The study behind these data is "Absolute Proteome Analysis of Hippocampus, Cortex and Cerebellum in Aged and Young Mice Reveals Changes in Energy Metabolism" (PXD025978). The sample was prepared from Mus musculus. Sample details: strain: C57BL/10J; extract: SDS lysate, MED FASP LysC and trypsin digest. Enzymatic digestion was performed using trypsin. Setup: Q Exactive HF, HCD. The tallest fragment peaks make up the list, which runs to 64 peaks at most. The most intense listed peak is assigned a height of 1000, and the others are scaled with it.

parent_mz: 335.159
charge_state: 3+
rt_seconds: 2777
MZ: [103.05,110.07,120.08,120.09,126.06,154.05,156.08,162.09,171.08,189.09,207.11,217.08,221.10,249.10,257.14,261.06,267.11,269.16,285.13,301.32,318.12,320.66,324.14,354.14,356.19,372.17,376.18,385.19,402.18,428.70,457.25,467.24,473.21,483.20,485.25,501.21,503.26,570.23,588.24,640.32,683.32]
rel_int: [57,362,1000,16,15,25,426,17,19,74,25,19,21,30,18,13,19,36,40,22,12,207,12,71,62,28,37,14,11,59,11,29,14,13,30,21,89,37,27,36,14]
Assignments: 156.08 (y1 +H); 269.16 (y2 +I); 356.19 (y3 +S); 503.26 (y4 +F); 640.32 (y5 +H); 320.66 (y5(2+)); 385.19 (y6(2+) +E); 428.70 (y7(2+) +S); 501.21 (b4); 485.25 (y4-18); 376.18 (y6-18(2+)); 483.20 (b4-18); 207.11 (a2); 473.21 (a4); 189.09 (internal SE-28); 217.08 (internal SE); 249.10 (internal EH-18); 257.14 (internal HF-28); 267.11 (internal EH); 285.13 (internal HF); 354.14 (internal SEH); 372.17 (internal HFS); 110.07 (immonium H); 120.08 (immonium F)
Assignment: FSEHFSIH
Posterior probability: 0.99
Modified residues: none; Cleavages seen: 7 of 7; Protein's organism: Mus musculus